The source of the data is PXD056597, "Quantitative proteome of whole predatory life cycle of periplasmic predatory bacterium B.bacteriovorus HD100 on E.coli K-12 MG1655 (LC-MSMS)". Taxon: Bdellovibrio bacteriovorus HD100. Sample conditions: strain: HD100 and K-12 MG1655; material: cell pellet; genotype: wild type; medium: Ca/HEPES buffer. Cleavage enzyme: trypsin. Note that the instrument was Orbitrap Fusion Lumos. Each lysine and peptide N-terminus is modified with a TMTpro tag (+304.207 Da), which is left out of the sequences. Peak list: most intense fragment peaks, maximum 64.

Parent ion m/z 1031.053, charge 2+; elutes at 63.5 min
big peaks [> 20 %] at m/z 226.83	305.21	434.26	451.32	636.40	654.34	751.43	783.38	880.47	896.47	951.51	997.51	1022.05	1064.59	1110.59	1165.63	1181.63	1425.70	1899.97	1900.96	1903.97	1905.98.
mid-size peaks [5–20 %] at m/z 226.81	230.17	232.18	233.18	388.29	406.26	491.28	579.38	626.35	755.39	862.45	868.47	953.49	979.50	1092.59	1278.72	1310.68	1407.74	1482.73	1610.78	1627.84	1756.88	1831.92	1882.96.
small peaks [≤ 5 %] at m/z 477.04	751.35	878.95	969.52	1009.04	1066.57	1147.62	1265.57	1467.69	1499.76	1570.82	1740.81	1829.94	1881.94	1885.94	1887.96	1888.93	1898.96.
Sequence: EGYEITLAEDGQK
Probability: 99%
Not ruled out: none close
Mods: only the fixed ones; Molecular formula: C78[13C]14H147N17[15N]4O31; Intensity explained: 73%; Protein match: Regulator protein pilR (pilR, Q6MMW0); Organism: Bdellovibrio bacteriovorus; Observed mass: 2060.091 Da; Order taken from the database: none
Matched peaks:
intact tag	305.21
a1	406.26
b1	434.26
y1	451.32
b2	491.28
y2	579.38
a3	626.35
y3	636.40
b3	654.34
y4	751.43
a4	755.39
b4	783.38
y5-H2O	862.45
a5	868.47
y5	880.47
b5	896.47
y6	951.51
a6	969.52
b6-H2O	979.50
b6	997.51
prec-H2O^2+	1022.05
y7	1064.59
b7-H2O	1092.59
b7	1110.59
y8-H2O	1147.62
y8	1165.63
b8	1181.63
y9	1278.72
b9	1310.68
b10	1425.70
b11	1482.73
y11	1570.82
b12	1610.78
y12	1627.84